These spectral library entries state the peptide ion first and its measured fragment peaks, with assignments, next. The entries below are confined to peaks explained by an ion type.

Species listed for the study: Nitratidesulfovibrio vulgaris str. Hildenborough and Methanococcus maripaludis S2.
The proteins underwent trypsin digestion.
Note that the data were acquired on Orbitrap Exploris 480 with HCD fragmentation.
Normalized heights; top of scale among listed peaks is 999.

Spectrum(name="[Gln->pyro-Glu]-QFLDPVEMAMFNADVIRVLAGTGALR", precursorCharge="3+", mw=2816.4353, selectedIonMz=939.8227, data=[(1068.069, 999, "y20^2+"), (1003.540, 653, "y19^2+"), (1166.123, 551, "y22^2+"), (938.020, 519, "y18^2+"), (902.503, 422, "y17^2+"), (169.134, 349, "int PV-CO"), (836.981, 316, "y16^2+"), (326.171, 289, "int LDP"), (487.220, 168, "b4"), (763.448, 161, "y15^2+"), (1117.608, 128, "y21^2+"), (584.268, 121, "b5"), (613.390, 106, "y12^2+"), (197.130, 104, "int PV"), (1059.547, 103, "y20-NH3^2+"), (1059.065, 92, "y20-H2O^2+"), (229.118, 86, "int LD"), (812.377, 84, "b7"), (372.193, 84, "b3"), (683.343, 82, "b6"), (1223.634, 80, "y23^2+"), (457.213, 68, "int PVEM"), (655.347, 67, "a6"), (120.081, 67, "F immonium"), (706.424, 61, "y14^2+"), (175.120, 51, "y1"), (528.252, 48, "int PVEMA"), (312.157, 44, "int DPV"), (1157.616, 43, "y22-NH3^2+"), (670.908, 39, "y13^2+"), (574.330, 37, "y6"), (344.199, 35, "a3"), (645.371, 35, "y7"), (201.124, 32, "int LD-CO"), (563.858, 25, "y11^2+")])
Probability correct: 99%

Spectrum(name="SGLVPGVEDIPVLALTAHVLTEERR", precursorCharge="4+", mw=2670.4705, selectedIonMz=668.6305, data=[(852.996, 999, "y15^2+"), (258.146, 526, "b3"), (772.434, 329, "y21^3+"), (754.936, 300, "y13^2+"), (498.221, 278, "int PGVED"), (698.392, 236, "y12^2+"), (1031.577, 174, "y18^2+"), (967.057, 147, "y17^2+"), (909.541, 137, "y16^2+"), (611.305, 133, "int PGVEDI"), (1109.623, 132, "y20^2+"), (155.082, 129, "int PG"), (383.194, 122, "int PGVE"), (357.215, 120, "b4"), (662.874, 117, "y11^2+"), (569.000, 114, "y15^3+"), (804.461, 106, "y14^2+"), (606.330, 93, "y10^2+"), (329.220, 85, "a4"), (254.151, 76, "int VPG"), (169.135, 65, "int VP-CO"), (175.120, 59, "y1"), (1081.105, 51, "y19^2+"), (197.129, 47, "int VP"), (844.476, 46, "y15-NH3^2+"), (230.152, 28, "a3"), (1023.061, 24, "y18-NH3^2+")])
Probability correct: 99%

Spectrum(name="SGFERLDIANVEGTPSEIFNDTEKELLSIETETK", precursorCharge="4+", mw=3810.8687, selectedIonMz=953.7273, data=[(1162.087, 999, "y20^2+"), (1103.550, 512, "b10"), (1241.125, 387, "y22^2+"), (552.278, 368, "b10^2+"), (989.509, 352, "b9"), (1305.648, 294, "y23^2+"), (918.470, 263, "b8"), (601.813, 256, "b11^2+"), (805.386, 251, "b7"), (807.410, 236, "y7"), (775.059, 218, "y20^3+"), (949.479, 196, "parent-NH3^4+"), (1296.647, 166, "y23-H2O^2+"), (1113.569, 164, "y19^2+"), (1202.615, 158, "b11"), (1232.619, 154, "y22-NH3^2+"), (120.081, 136, "F immonium"), (920.491, 133, "y8"), (129.103, 129, "y1-H2O"), (1005.520, 122, "y17^2+"), (495.258, 119, "b9^2+"), (607.295, 110, "y5"), (1489.725, 105, "b14"), (1153.080, 100, "y20-H2O^2+"), (478.253, 96, "y4"), (1331.656, 86, "b12"), (949.952, 80, "b18-NH3^2+"), (186.088, 77, "int AN"), (1232.112, 76, "y22-H2O^2+"), (1070.044, 76, "y18^2+"), (1212.604, 76, "y21^2+"), (543.766, 76, "b10-NH3^2+"), (248.160, 72, "y2"), (186.123, 68, "int NV-CO"), (229.118, 67, "int LD"), (314.135, 66, "int PSE"), (459.737, 64, "b8^2+"), (427.218, 63, "int PSEI"), (1174.629, 59, "a11"), (720.374, 59, "y6"), (949.728, 57, "parent-NH3^4+ M+1"), (214.119, 55, "int NV")])
Probability correct: 99%

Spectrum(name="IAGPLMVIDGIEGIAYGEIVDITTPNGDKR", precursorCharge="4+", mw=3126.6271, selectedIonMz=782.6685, data=[(875.445, 999, "y16^2+ M+1"), (874.950, 788, "y16^2+"), (839.430, 770, "y15^2+"), (757.898, 656, "y14^2+"), (967.533, 654, "b10"), (960.501, 652, "y18^2+ M+1"), (888.457, 605, "y8"), (686.361, 554, "y6"), (682.399, 530, "b7"), (1116.566, 508, "y10"), (960.003, 498, "y18^2+"), (303.215, 447, "y2"), (1024.526, 418, "y19^2+"), (1266.682, 396, "b13"), (583.329, 393, "b6"), (1215.643, 385, "y11"), (136.076, 310, "Y immonium"), (787.412, 290, "y7"), (1001.544, 288, "y9"), (1080.624, 233, "b11"), (300.157, 222, "int GIE"), (102.055, 210, "E immonium"), (143.118, 205, "int GI-CO"), (608.321, 175, "y11^2+"), (795.487, 167, "b8"), (350.136, 163, "int YGE"), (664.868, 150, "y12^2+"), (421.173, 144, "int AYGE"), (286.141, 142, "int IDG"), (931.496, 138, "y17^2+"), (452.292, 132, "b5"), (187.072, 126, "int EG"), (729.385, 124, "y13^2+"), (171.114, 115, "int GI"), (185.129, 110, "b2"), (242.150, 110, "b3"), (910.508, 95, "b9"), (175.120, 94, "y1"), (1328.717, 92, "y12"), (463.219, 92, "int YGEI"), (328.190, 91, "int VID"), (415.184, 88, "int DGIE"), (157.134, 87, "a2"), (475.263, 86, "y4"), (1209.656, 86, "b12"), (1109.573, 85, "y21^2+"), (1167.094, 84, "y22^2+")])
Probability correct: 99%